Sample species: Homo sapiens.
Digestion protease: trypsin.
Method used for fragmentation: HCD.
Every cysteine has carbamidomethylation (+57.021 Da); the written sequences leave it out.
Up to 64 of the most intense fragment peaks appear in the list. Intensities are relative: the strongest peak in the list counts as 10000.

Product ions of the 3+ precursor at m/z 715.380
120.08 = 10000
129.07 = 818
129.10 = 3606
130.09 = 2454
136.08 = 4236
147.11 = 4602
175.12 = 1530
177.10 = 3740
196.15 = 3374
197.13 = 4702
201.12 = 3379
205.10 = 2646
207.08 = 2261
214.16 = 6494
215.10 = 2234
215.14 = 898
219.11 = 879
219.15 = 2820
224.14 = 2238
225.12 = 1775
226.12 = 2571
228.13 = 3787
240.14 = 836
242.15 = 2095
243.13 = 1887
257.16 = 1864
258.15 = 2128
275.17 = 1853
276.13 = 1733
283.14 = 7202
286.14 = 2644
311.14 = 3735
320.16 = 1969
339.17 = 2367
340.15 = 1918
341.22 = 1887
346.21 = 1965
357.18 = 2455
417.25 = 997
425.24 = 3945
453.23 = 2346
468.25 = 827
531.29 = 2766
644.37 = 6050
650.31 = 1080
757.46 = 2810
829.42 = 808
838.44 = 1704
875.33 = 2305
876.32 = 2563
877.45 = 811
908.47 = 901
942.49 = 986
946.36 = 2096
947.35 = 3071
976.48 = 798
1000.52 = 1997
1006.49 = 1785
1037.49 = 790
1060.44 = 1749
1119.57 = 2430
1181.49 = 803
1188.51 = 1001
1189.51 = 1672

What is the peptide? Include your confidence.
QLDIFDRQQNEILNAAQK
Match probability: 90%

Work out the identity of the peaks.
imm. F: 120.08
a2: 214.16
y6: 644.37
y1: 147.11
y1-H2O: 129.10
y7: 757.46
y5: 531.29
b3: 357.18
y1-NH3: 130.09
b3-H2O: 339.17
b4-NH3: 453.23
b2-H2O: 224.14
y2-NH3: 258.15
b2: 242.15
y3: 346.21
b3-NH3: 340.15
internal-ILN: 341.22
y2-H2O: 257.16
y2: 275.17
b2-NH3: 225.12
y4: 417.25
y14-NH3++: 829.42

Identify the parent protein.
Centrosomal protein of 290 kDa (CEP290, O15078), residues 1417 to 1434.

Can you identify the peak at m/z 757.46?
The signal at m/z 757.46 corresponds to y7, namely the last 7 residues (ILNAAQK), charge 1+.